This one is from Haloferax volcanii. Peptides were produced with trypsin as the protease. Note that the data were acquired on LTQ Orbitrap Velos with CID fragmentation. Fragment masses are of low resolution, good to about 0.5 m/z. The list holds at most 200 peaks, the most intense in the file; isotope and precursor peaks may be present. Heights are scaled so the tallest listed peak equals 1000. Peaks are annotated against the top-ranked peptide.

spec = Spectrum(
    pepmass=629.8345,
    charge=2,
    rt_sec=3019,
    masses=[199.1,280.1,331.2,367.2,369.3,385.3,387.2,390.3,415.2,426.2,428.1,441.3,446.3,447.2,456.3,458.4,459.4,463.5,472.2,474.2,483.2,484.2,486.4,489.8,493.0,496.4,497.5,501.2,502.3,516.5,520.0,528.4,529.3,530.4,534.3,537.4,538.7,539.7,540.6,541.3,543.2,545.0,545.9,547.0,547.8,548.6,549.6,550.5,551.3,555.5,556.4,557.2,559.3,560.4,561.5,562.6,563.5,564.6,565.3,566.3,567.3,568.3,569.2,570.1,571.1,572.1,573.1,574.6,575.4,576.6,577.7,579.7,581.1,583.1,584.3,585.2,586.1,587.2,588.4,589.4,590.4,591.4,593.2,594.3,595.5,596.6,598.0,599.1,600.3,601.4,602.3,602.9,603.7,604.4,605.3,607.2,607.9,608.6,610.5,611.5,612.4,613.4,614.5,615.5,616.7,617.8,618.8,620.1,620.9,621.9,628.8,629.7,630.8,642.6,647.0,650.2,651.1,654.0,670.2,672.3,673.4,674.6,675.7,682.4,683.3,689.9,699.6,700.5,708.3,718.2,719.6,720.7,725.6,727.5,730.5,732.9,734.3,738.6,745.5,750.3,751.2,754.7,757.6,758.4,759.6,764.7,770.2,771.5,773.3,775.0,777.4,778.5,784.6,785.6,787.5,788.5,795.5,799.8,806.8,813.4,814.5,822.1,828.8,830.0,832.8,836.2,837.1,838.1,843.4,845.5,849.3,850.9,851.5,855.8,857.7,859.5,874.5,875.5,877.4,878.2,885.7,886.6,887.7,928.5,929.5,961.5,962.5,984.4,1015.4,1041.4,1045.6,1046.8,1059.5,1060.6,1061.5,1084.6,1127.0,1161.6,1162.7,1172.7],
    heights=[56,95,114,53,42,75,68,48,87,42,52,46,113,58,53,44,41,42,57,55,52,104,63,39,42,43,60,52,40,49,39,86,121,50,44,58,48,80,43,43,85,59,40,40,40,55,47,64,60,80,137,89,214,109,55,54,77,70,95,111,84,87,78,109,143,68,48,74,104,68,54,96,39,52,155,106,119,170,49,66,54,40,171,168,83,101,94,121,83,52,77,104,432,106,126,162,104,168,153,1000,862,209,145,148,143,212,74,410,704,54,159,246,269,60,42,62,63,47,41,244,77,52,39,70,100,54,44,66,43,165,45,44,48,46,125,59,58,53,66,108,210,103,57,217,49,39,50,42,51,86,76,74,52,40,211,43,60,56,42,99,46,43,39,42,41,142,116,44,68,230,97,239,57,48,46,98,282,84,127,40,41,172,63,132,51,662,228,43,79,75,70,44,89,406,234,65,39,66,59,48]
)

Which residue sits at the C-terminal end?
R (arginine).

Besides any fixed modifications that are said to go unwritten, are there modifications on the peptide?
The answer is no.

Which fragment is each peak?
y3+ at 331.2; y4+ at 446.3; y5+ at 559.3; y6+ at 672.3; y7+ at 787.5; y8+ at 874.5; y9+ at 961.5; y10+ at 1060.6; y11+ at 1161.6; b2+ at 199.1; b5+ at 472.2; b6+ at 587.2; b8+ at 813.4; b9+ at 928.5; b11+ at 1084.6; y5-H2O+ at 541.3; b3-H2O+ at 280.1; b4-H2O+ at 367.2; b7-H2O+ at 682.4; precursor-H2O++ at 620.9; b6+ M+1 at 588.4; y6+ M+1 at 673.4; y7+ M+1 at 788.5; b8+ M+1 at 814.5; y8+ M+1 at 875.5; b9+ M+1 at 929.5; y9+ M+1 at 962.5; y10+ M+1 at 1061.5; y11+ M+1 at 1162.7

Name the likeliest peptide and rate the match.
PTVSSDLLDGVR - firm, 99%

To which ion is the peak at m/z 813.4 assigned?
The peak at m/z 813.4 is b8+: the first 8 residues (PTVSSDLL), charge 1+.

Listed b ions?
b2, b5, b6, b8, b9 and b11.

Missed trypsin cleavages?
The peptide contains none.